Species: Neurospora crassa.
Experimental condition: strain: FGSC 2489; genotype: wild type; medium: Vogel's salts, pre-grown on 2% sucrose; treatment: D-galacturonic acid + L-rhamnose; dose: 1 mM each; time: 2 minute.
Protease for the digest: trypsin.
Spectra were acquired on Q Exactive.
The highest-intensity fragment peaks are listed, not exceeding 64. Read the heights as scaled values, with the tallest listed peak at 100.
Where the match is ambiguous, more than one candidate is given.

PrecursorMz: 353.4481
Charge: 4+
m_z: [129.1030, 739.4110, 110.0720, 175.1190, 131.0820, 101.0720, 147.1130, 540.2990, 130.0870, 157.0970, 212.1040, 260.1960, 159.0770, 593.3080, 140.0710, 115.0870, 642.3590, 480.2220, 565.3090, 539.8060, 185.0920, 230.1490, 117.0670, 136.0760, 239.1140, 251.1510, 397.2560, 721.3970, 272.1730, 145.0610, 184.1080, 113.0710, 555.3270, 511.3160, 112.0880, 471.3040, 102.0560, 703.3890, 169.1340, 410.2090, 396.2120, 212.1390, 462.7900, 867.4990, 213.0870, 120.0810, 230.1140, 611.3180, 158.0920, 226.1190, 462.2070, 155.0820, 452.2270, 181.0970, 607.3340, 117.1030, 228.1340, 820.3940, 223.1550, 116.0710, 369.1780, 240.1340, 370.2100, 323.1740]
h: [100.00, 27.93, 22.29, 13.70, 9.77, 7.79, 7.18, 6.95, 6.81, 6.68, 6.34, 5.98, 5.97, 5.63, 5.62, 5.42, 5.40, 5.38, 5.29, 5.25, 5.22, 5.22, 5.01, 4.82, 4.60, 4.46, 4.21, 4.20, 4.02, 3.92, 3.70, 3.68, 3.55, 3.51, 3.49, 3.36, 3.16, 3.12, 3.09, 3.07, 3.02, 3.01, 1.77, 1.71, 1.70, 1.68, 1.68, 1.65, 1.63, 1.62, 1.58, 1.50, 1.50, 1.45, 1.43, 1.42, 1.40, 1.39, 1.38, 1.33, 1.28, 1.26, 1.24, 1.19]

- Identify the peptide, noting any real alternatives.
  ASGVQTKPSGTHLK - 0.99

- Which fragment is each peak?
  {"101.0720": "Imm-Q", "110.0720": "Imm-H", "129.1030": "y1-H2O", "130.0870": "y1-NH3", "131.0820": "a2", "147.1130": "y1", "159.0770": "b2", "260.1960": "y2", "370.2100": "y7^2", "397.2560": "y3", "480.2220": "int. PSGTH", "539.8060": "y10-H2O^2", "540.2990": "y10-NH3^2", "555.3270": "y5", "593.3080": "int. PSGTHL", "642.3590": "y6", "721.3970": "y7-H2O", "739.4110": "y7", "867.4990": "y8"}